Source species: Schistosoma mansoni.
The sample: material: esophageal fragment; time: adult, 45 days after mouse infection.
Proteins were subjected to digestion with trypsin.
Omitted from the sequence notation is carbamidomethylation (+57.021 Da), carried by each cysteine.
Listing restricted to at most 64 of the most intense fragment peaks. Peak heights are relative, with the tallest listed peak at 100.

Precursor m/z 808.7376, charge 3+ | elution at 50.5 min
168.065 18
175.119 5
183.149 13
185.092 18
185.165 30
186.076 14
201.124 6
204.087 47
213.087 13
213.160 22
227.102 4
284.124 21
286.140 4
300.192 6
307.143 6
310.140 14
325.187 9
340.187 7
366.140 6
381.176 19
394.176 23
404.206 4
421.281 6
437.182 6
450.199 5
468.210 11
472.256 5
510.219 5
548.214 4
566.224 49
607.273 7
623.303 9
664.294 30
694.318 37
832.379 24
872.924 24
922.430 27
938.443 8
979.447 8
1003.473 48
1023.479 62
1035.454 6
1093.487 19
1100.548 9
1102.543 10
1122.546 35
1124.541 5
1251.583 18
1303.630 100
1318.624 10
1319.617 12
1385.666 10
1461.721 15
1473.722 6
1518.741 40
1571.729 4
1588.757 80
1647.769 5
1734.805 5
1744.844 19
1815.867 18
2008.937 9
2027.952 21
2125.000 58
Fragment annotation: internal-SP (185.092), a2 (185.165), internal-LS (201.124), internal-PD (213.087), b2 (213.160), internal-PE (227.102), internal-PDA (284.124), b3 (300.192), y2 (307.143), internal-PPD (310.140), internal-PLE (340.187), internal-PPDA (381.176), y3 (394.176), y7^2+ (404.206), internal-PDAPE (510.219), y5-H2O (548.214), y5 (566.224), internal-PPDAPE (607.273), internal-PEGPLE (623.303), y6 (694.318), y16^2+ (872.924), y8 (922.430), y9 (1023.479), y10 (1122.546), y11 (1251.583), y13 (1461.721), y14 (1518.741), y16 (1744.844), y17 (1815.867), y19 (2027.952), y20 (2125.000)
Assignment: VLSPPDAPEGPLEVTDIKGDSCK - 99%
Mods: only the fixed ones
Elemental formula: C104H170N26O38S
Monoisotopic mass: 2423.1890 Da
Precursor error: +0.8 ppm
Intensity explained: 54%
Bonds covered: 16 of 22
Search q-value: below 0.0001
Stretches of unproven order: V1-L2, P5-D6, P8-E9, P11-L12, G19-D20, C22-K23